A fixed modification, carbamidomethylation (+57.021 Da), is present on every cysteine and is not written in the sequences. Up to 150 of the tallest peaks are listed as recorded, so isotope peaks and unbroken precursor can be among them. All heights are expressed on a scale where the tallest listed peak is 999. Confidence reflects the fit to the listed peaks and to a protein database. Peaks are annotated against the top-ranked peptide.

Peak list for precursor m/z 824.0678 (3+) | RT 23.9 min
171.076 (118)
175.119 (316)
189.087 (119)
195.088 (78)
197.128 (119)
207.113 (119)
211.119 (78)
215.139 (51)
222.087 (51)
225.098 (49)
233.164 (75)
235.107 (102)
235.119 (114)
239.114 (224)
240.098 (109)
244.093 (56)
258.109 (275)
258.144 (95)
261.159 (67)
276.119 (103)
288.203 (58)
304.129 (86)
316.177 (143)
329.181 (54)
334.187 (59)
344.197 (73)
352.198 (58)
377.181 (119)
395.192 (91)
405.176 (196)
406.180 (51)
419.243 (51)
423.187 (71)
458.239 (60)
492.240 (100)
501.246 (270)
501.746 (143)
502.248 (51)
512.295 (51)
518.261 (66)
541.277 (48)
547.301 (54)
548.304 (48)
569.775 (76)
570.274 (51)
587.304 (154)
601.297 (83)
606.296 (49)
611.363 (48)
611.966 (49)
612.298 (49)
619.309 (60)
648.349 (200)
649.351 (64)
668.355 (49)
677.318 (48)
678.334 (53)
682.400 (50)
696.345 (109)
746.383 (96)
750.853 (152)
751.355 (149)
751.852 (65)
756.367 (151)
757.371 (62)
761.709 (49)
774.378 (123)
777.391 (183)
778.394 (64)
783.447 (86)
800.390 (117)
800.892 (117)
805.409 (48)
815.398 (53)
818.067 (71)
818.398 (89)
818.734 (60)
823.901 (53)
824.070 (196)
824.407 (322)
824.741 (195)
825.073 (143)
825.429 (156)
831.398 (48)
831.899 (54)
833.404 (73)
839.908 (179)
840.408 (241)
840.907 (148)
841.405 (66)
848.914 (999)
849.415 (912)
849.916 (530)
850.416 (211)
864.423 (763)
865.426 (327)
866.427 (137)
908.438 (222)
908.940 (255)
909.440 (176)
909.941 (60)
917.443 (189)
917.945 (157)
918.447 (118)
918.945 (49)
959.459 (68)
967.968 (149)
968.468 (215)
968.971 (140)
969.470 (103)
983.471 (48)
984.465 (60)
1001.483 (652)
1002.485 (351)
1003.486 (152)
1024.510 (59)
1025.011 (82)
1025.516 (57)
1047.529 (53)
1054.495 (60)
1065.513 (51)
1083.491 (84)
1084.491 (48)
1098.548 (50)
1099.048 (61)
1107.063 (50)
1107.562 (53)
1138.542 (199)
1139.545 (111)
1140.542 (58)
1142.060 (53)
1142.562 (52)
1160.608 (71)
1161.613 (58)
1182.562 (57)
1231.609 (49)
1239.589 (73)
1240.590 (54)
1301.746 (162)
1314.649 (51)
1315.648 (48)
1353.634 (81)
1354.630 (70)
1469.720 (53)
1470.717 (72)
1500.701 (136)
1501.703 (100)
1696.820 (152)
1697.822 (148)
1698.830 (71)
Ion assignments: y(1) = 175.119 | y(2) = 288.203 | y(3) = 419.243 | y(4) = 547.301 | y(5) = 648.349 | y(6) = 777.391 | y(7) = 864.423 | y(8) = 1001.483 | y(8) 2+ = 501.246 | y(9) = 1138.542 | y(9) 2+ = 569.775 | y(10) = 1239.589 | y(11) = 1353.634 | y(11) 2+ = 677.318 | y(12) = 1500.701 | y(12) 2+ = 750.853 | y(13) 2+ = 800.390 | y(14) = 1696.820 | y(14) 2+ = 848.914 | y(15) 2+ = 917.443 | y(16) 2+ = 967.968 | y(17) 2+ = 1024.510 | b(2) = 189.087 | b(3) = 276.119 | b(4) = 423.187 | b(7) = 774.378 | b(11) = 1231.609 | b(13) = 1469.720 | y(8)-H2O = 983.471 | y(8)-H2O 2+ = 492.240 | y(14)-H2O 2+ = 839.908 | y(14)-NH3 2+ = 840.408 | y(15)-H2O 2+ = 908.438 | y(16)-NH3 2+ = 959.459 | b(2)-H2O = 171.076 | b(3)-H2O = 258.109 | b(4)-H2O = 405.176 | b(5)-H2O = 518.261 | b(6)-H2O = 619.309 | b(7)-H2O = 756.367 | b(12)-H2O = 1314.649 | b(19)-NH3 2+ = 1083.491 | a(4) = 395.192 | a(7) = 746.383 | prec-H2O 3+ = 818.067 | prec 3+ = 824.070 | internal PV = 197.128 | internal SF-CO = 207.113 | internal TH-CO = 211.119 | internal LT = 215.139 | internal HS = 225.098 | internal FL-CO = 233.164 | internal SF = 235.107 | internal HP = 235.119 | internal TH = 239.114 | internal FL = 261.159 | internal HPV = 334.187 | internal PVF = 344.197 | internal LTH = 352.198 | internal PVFN = 458.239 | internal PVFNTH = 696.345 | b(4)-H2O isotope = 406.180 | y(8) 2+ isotope = 501.746 | y(8) 2+ 2nd isotope = 502.248 | y(9) 2+ isotope = 570.274 | y(5) isotope = 649.351 | y(12) 2+ isotope = 751.355 | y(12) 2+ 2nd isotope = 751.852 | b(7)-H2O isotope = 757.371 | y(6) isotope = 778.394 | y(13) 2+ isotope = 800.892 | prec-H2O 3+ isotope = 818.398 | prec-H2O 3+ 2nd isotope = 818.734 | prec 3+ isotope = 824.407 | prec 3+ 2nd isotope = 824.741 | prec 3+ 3rd isotope = 825.073 | y(14)-NH3 2+ isotope = 840.907 | y(14)-NH3 2+ 2nd isotope = 841.405 | y(14) 2+ isotope = 849.415 | y(14) 2+ 2nd isotope = 849.916 | y(14) 2+ 3rd isotope = 850.416 | y(7) isotope = 865.426 | y(7) 2nd isotope = 866.427 | y(15)-H2O 2+ isotope = 908.940 | y(15)-H2O 2+ 2nd isotope = 909.440 | y(15)-H2O 2+ 3rd isotope = 909.941 | y(15) 2+ isotope = 917.945 | y(15) 2+ 2nd isotope = 918.447 | y(15) 2+ 3rd isotope = 918.945 | y(16) 2+ isotope = 968.468 | y(16) 2+ 2nd isotope = 968.971 | y(16) 2+ 3rd isotope = 969.470 | y(8)-H2O isotope = 984.465 | y(8) isotope = 1002.485 | y(8) 2nd isotope = 1003.486 | y(17) 2+ isotope = 1025.011 | y(17) 2+ 2nd isotope = 1025.516 | y(9) isotope = 1139.545 | y(9) 2nd isotope = 1140.542 | y(10) isotope = 1240.590 | b(12)-H2O isotope = 1315.648 | y(11) isotope = 1354.630 | b(13) isotope = 1470.717 | y(12) isotope = 1501.703 | y(14) isotope = 1697.822 | y(14) 2nd isotope = 1698.830
Call: TSSFLTHPVFNTHHSETQMLR (prob. 99%)
PTMs: none
Monoisotopic mass: 2469.1859 Da
Mass error: -1.8 ppm
Explained intensity: 84%
Bonds covered: 19 of 20
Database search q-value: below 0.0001
From protein: Glycine dehydrogenase (decarboxylating) (gcvP, B6ES35)
Precursor neutral mass: 2469.182 Da

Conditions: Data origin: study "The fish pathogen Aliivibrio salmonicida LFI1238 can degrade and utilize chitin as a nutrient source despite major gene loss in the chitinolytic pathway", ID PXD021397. The specimen is from Aliivibrio salmonicida LFI1238. Recorded for this sample: strain: LFI1238; medium: minimal medium with 1% beta-chitin as sole carbon source; time: mid-exponential phase. The digest was prepared with trypsin. Precursors were fragmented using HCD; instrument: Q Exactive.